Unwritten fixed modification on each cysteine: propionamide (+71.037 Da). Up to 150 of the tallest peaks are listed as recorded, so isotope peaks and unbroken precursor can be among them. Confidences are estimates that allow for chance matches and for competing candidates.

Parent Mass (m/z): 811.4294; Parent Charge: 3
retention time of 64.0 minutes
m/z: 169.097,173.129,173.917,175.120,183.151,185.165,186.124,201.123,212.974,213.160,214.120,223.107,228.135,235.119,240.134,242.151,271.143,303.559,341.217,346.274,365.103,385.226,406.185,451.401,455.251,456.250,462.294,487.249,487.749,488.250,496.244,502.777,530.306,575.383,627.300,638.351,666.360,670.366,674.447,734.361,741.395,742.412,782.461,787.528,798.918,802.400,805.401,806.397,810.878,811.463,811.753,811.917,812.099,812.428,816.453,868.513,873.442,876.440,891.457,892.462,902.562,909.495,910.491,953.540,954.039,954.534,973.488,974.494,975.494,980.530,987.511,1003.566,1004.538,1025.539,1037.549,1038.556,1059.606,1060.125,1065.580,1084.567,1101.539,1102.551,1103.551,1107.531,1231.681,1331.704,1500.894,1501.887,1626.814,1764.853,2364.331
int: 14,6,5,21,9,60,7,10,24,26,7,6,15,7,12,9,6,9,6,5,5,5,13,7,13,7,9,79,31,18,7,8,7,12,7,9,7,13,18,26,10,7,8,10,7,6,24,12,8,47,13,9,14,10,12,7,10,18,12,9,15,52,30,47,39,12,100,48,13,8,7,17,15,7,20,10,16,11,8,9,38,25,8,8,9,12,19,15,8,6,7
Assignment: EKTNFSLAILNVGAPAAGM(ox)NAAVR via the M+1 peak
Assignment confidence: moderate, 70%
Lower-ranked matches: EKTNFSLAILN(deam)VGAPAAGM(ox)NAAVR (very weak, 20%)
A deamidated peptide is hard to tell from a heavier isotope of the unmodified one.
Organism: Bos taurus
Assignments for the first candidate: y10 = 973.488, y10++ = 487.249, y10-CH4SO = 909.495, y10 13C = 974.494, y12 = 1101.539, y10++ 13C = 487.749, y10-CH4SO 13C = 910.491, y7 = 734.361, y12 13C = 1102.551, y8 = 805.401, y1 = 175.120, y12-CH4SO = 1037.549, y9 = 876.440, y10++ 13C2 = 488.250, b9 = 1004.538, int. VGA = 228.135, y10 13C2 = 975.494, y10-CH4SO++ = 455.251, y7-CH4SO = 670.366, b2-H2O = 240.134, b8 = 891.457, y8 13C = 806.397, y12-CH4SO 13C = 1038.556, b8-H2O = 873.442, int. AAV = 242.151, b8 13C = 892.462, b11 = 1231.681, y11-CH4SO = 980.530, y12 13C2 = 1103.551, b9++ = 502.777, b9-NH3 = 987.511, y5 = 530.306, int. ILN = 341.217, b7-H2O = 802.400, int. NVG = 271.143

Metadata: The sample was obtained from Bos taurus. Sample conditions: strain: German Holstein; material: kidney cortex and medulla; medium: total mixed ration, 15% crude protein. The sample was digested using trypsin. Measurements were performed with Q Exactive HF as the instrument.